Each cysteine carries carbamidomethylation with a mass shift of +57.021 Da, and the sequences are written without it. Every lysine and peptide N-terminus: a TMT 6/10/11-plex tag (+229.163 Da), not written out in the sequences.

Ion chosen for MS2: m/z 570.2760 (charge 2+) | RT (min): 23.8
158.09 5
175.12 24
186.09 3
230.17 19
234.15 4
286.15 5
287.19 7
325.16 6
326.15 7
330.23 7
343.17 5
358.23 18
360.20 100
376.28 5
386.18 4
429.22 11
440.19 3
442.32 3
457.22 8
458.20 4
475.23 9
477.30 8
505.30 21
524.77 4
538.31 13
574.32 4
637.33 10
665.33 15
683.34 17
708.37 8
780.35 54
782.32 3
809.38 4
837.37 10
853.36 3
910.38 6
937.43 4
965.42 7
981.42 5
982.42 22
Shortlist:
1. GAFCN(+0.98)GQR | 0.99
PTMs: deamidation on N5
Mass error: -1.6 ppm
Share of listed intensity explained: 72%
Protein match: Inositol monophosphatase 2 (IMPA2, O14732)
Organism: Homo sapiens
Fragment assignments: {"y1-NH3": 158.09, "y1": 175.12, "internal GQ": 186.09, "tag ion": 230.17, "y2-NH3": 286.15, "b1": 287.19, "a2": 330.23, "y3-NH3": 343.17, "b2": 358.23, "y3": 360.20, "y4-H2O": 457.22, "y4-NH3": 458.20, "y4": 475.23, "a3": 477.30, "b3": 505.30, "a4": 637.33, "b4": 665.33, "b5": 780.35, "y6": 782.32, "a6": 809.38, "b6": 837.37, "y7": 853.36}

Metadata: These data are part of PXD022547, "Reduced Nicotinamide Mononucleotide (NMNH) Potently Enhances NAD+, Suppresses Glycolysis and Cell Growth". The biological material was derived from Homo sapiens. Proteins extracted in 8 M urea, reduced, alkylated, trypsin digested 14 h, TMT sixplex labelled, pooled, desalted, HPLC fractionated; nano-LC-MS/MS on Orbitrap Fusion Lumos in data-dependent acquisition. Proteolytic enzyme: trypsin. Instrument and fragmentation method: Orbitrap Fusion Lumos, HCD.